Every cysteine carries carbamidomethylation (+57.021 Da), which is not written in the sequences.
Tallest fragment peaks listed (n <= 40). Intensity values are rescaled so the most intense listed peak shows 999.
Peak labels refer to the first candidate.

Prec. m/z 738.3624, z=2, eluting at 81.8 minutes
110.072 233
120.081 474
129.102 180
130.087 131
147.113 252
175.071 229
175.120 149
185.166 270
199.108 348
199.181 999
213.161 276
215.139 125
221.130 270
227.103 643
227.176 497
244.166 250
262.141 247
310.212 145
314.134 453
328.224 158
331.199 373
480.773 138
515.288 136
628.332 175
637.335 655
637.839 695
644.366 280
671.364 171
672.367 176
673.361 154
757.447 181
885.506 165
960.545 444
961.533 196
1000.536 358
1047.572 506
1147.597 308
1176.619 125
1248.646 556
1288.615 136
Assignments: immonium F (120.081), y(1)-H2O (129.102), y(1)-NH3 (130.087), y(1) (147.113), a(2) (175.071), y(2) (262.141), SPE internal (314.134), y(8)(2+) (480.773), y(9)-H2O(2+) (515.288), y(11)-H2O(2+) (628.332), y(11)(2+) (637.335), y(11)(2+) isotope (637.839), y(8) (960.545), y(9) (1047.572), y(10) (1176.619)
Peptide call: DSPESPFEVIIDK
Estimated confidence: probable, 90%
Elemental formula: C66H102N14O24
Calculated monoisotopic mass: 1474.7191 Da
Mass error: -6.0 ppm
Intensity explained: 39%
Cleavages seen: 6 of 12
From protein: Reticulon-3 (Rtn3, Q9ES97)
Location: 229-241
Measured neutral mass: 1474.710 Da
Order not fixed by the main ion series: D1-S2, P6-I11
Looks chimeric with: ILTFDQLALESPK (2+, m/z 737.92): b(2) (227.176), y(2) (244.166), b(3) (328.224), y(3) (331.199), y(6) (644.366), y(7) (757.447), y(8) (885.506), y(9) (1000.536), y(10) (1147.597), y(11) (1248.646)

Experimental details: Taxon: Mus musculus. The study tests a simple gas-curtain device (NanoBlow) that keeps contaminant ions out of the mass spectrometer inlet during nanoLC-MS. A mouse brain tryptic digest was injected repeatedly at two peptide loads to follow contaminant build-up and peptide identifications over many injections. Recorded for this sample: material: brain tryptic digest; dose: 100 ng peptide injected. Proteins were proteolysed with trypsin. Recorded with HCD fragmentation (instrument: Q Exactive).